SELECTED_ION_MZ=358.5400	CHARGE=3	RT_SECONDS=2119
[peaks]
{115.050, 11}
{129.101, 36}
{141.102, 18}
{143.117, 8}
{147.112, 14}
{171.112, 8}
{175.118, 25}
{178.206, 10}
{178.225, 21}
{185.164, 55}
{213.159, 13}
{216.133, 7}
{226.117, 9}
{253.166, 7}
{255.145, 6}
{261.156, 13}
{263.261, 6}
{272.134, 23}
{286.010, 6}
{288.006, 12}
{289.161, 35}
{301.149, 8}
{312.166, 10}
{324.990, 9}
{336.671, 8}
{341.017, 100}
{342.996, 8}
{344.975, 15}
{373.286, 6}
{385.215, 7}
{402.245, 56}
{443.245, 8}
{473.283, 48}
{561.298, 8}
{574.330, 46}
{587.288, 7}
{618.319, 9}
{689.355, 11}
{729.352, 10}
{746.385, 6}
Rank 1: LGSK(+114.04)TALNR, 0.99
Modified residues: a diglycine remnant of ubiquitin on K4
Matched intensity: 37%
Protein's organism: Homo sapiens
Assigned peaks: 143.117: a2 | 171.112: b2 | 175.118: y1 | 272.134: y2-NH3 | 289.161: y2 | 385.215: y3-NH3 | 402.245: y3 | 443.245: y7-H2O++ | 473.283: y4 | 574.330: y5

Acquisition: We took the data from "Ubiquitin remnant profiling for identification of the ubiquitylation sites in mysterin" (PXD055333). The sample analysed here came from Homo sapiens. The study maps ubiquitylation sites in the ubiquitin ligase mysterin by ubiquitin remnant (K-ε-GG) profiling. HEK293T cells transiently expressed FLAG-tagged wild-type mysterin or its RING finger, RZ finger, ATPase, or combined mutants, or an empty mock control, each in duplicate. Sample conditions: strain: HEK293T; material: cells; extract: K-ε-GG ubiquitin remnant peptide enrichment. The digestion used trypsin. Fragmentation was carried out by HCD, with Orbitrap Fusion Lumos as the instrument.